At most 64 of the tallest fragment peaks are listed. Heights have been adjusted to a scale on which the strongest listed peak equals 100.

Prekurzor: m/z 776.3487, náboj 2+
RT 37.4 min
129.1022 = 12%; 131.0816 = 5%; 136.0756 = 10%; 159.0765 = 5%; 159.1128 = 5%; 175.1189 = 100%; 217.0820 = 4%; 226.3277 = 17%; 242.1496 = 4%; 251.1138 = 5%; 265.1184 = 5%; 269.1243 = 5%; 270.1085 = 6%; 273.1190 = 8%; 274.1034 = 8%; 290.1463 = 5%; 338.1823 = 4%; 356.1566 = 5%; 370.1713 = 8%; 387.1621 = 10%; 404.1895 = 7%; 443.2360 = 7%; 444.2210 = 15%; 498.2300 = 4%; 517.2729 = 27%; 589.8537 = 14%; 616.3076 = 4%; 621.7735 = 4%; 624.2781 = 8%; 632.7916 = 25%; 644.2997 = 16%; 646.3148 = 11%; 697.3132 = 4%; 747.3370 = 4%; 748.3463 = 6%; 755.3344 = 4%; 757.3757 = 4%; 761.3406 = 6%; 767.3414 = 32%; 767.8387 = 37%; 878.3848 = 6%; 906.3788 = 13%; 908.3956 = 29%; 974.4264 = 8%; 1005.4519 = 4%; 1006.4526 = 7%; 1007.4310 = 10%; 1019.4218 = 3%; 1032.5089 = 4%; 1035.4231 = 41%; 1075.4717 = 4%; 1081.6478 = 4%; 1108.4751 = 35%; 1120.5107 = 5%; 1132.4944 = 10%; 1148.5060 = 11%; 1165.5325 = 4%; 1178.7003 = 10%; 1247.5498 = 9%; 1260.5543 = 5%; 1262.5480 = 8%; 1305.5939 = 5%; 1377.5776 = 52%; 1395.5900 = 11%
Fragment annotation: 175.1189 = y1+, 290.1463 = y2+, 404.1895 = y3+, 517.2729 = y4+, 646.3148 = y5+, 908.3956 = y7+, 1108.4751 = y9+, 632.7916 = y10++, 697.3132 = y11++, 159.0765 = b2+, 444.2210 = b4+, 644.2997 = b6+, 906.3788 = b8+, 1035.4231 = b9+, 1148.5060 = b10+, 1262.5480 = b11+, 1377.5776 = b12+, 273.1190 = y2-NH3+, 387.1621 = y3-NH3+, 1019.4218 = y8-H2O+, 1247.5498 = y10-NH3+, 624.2781 = y10-NH3++, 270.1085 = b3-H2O+, 498.2300 = b5-NH3+, 131.0816 = a2+, 616.3076 = a6+, 878.3848 = a8+, 1007.4310 = a9+, 1120.5107 = a10+, 767.3414 = precursor-H2O++, 767.8387 = precursor-NH3++, 217.0820 = int SE
Rank 1: ASERAEMMELNDR - 0.99
Chemical formula: C60H102N20O24S2 | Share of listed intensity explained: 72% | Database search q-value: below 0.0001 | Protein: Glial fibrillary acidic protein (Gfap, P47819) | Protein positions: 65-77 | Species: Rattus norvegicus | Neutral mass: 1550.683 Da
Probably co-isolated: YEQGTGC[Carbamidomethyl]WQGPNR, 2+, precursor 776.83. Ions: 443.2360 = y4+, 757.3757 = y6+, 974.4264 = y8+, 1075.4717 = y9+, 1132.4944 = y10+, 1260.5543 = y11+

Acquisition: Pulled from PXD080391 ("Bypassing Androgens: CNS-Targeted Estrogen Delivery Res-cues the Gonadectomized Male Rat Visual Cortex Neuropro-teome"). organism=Rattus norvegicus. Sample details: strain: Brown Norway; material: visual cortex. enzyme=trypsin. The mass spectrometer was Orbitrap Exploris 480.